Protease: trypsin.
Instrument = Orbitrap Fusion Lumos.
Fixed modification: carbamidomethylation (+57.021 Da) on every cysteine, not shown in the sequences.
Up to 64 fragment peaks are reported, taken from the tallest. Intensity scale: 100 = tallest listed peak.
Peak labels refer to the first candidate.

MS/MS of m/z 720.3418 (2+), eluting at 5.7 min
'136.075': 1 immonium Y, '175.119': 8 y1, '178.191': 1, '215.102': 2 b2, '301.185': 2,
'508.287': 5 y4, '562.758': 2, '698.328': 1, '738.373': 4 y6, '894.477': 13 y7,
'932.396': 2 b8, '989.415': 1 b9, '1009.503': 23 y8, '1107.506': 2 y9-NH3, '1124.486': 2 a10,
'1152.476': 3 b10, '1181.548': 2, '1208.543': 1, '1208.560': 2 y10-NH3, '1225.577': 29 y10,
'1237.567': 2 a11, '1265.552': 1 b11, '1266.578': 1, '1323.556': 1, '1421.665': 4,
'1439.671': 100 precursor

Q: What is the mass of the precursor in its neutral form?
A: 1438.669 Da. Working: subtract the proton mass 1.00728 from the m/z, then multiply by 2.

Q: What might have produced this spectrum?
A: VDTDDRTEGYLR [99%]